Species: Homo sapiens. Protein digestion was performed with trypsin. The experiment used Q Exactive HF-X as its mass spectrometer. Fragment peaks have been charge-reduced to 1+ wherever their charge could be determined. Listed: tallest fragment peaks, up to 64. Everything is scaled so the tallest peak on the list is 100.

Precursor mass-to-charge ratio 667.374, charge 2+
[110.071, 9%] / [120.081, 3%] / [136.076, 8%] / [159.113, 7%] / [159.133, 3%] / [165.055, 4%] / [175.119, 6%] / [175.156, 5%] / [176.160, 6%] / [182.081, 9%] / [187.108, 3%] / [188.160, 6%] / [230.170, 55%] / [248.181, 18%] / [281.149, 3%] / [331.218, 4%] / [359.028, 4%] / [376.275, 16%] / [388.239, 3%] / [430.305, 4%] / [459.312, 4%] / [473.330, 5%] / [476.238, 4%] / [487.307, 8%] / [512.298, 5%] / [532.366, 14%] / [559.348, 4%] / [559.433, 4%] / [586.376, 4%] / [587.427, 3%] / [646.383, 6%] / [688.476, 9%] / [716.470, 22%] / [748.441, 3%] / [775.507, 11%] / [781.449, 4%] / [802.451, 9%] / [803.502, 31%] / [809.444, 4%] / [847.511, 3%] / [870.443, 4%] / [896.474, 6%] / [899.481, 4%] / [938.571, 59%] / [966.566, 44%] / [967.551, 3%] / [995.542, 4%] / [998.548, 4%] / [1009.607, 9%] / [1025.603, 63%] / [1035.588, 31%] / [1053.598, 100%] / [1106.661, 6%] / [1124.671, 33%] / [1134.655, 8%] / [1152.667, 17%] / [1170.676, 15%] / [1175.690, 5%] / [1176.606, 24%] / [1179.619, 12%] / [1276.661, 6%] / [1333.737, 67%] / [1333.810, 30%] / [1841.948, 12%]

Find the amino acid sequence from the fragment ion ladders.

The 2+ precursor ion, m/z 667.374, has neutral mass 1332.733 Da.

In the b series, reading runs from the N-terminus and begins at a proton (1.007):
b1 587.427: +586.420 = K(+229.16) with the terminal +229.16
b2 716.470: +129.043 = E
b3 803.502: +87.032 = S
b4 966.566: +163.064 = Y
b5 1053.598: +87.032 = S
b6 1152.667: +99.069 = V
Last b -> MH+ - H2O (whole peptide): 163.06 = Y

The matched sequence, [TMT6plex]-K[TMT6plex]ESYSVY, has a theoretical mass of 1332.733 Da.

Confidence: 0.98
Annotated peaks:
ion	m/z
immonium Y	136.08
y1	182.08
tag ion	230.17
y2	281.15
a1	559.43
b1	587.43
a2	688.48
b2	716.47
a3	775.51
b3	803.50
a4	938.57
b4	966.57
a5	1025.60
b5-H2O	1035.59
b5	1053.60
a6	1124.67
b6-H2O	1134.66
b6	1152.67
parent	1333.74